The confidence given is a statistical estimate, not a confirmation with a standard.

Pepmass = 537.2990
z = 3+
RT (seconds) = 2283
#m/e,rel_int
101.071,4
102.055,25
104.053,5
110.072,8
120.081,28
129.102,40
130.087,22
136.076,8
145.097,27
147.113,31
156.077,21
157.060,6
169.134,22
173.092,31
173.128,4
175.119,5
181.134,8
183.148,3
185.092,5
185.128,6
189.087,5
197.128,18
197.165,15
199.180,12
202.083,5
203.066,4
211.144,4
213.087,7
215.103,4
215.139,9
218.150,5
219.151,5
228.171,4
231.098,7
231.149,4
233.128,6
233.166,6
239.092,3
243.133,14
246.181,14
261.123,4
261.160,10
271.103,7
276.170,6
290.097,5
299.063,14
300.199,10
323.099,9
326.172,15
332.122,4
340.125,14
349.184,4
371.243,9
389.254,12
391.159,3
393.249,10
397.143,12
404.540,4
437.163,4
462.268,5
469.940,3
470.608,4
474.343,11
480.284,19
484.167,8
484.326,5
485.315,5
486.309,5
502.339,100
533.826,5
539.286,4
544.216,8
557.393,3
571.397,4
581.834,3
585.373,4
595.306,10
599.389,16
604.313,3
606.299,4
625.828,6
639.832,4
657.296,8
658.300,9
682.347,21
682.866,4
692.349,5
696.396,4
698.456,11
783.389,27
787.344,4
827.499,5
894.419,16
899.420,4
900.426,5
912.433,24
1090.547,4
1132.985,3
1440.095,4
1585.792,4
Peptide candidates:
* KFIIPVETSDSFVK | 99%
Mods: none | Mass error: -0.7 ppm | Share of listed intensity explained: 58% | Bond coverage: 12 of 13 | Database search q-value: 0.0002 | From protein: Pentraxin family member (CRP, B5X672) | Taxon: Salmo salar | Measured neutral mass: 1608.875 Da
Fragment assignments: 502.339 b4, 129.102 y1-H2O, 147.113 y1, 120.081 immonium F, 783.389 y7, 102.055 immonium E, 912.433 y8, 130.087 y1-NH3, 682.347 y6, 480.284 y4, 197.128 y3²⁺, 599.389 b5, 894.419 y8-H2O, 326.172 internal PVE, 246.181 y2, 389.254 b3, 474.343 a4, 698.456 b6, 261.160 internal FI, 300.199 b5²⁺, 595.306 y5, 393.249 y3, 371.243 b3-H2O, 231.098 internal ET, 213.087 internal ET-H2O, 233.166 internal FI-CO, 276.170 b2, 827.499 b7, 485.315 b4-NH3, 462.268 y4-H2O, 484.326 b4-H2O, 290.097 internal SDS, 189.087 internal TS, 203.066 internal SD, 682.866 b12²⁺, 211.144 internal IP, 1090.547 y10-H2O, 228.171 y2-H2O, 437.163 internal SDSF, 571.397 a5, 183.148 internal IP-CO

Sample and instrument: Sample source (organism): Salmo salar. Sample details: material: blood serum. Proteins were proteolysed with trypsin. Instrument: Q Exactive (fragmentation by HCD).